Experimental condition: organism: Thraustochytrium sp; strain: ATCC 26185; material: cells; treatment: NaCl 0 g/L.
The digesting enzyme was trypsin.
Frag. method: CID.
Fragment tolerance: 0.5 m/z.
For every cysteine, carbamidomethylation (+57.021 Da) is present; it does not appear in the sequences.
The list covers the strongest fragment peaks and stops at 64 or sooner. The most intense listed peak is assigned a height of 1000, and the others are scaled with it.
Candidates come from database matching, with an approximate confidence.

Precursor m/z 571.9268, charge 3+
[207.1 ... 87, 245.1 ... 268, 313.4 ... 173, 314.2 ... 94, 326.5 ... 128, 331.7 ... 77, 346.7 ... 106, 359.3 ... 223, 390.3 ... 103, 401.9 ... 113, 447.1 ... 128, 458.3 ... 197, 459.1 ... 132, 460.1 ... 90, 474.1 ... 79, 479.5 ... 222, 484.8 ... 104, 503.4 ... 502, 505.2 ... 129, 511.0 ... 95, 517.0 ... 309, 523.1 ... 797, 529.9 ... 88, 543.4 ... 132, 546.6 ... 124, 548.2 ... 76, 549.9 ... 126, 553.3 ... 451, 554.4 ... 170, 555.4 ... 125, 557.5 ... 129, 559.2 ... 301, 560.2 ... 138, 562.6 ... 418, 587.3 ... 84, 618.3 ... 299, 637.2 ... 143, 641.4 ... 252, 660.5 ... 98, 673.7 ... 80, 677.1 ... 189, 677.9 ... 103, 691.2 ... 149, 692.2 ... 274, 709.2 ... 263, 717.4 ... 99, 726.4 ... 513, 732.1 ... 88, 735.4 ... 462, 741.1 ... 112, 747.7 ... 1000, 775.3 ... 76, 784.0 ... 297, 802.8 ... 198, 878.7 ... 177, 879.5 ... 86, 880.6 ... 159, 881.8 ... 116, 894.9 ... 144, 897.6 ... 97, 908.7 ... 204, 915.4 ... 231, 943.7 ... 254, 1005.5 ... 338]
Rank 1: FPSFTEPSEGYHGMK
P(correct): 99%
Close rivals: none found
Elemental formula: C78H108N18O24S | Calculated mass: 1712.7505 Da | Precursor mass error: +4.7 ppm | Intensity explained: 27% | Bonds covered: 3 of 14 | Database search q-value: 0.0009 | Residues the ladder does not order: S3-E6, P7-K15
Fragment ions: {"245.1": "b2", "503.4": "y9++", "523.1": "y14+++", "618.3": "y11++ or y5-NH3", "692.2": "y6 or y12++", "709.2": "b6", "735.4": "y13++", "784.0": "y14++", "1005.5": "y9"}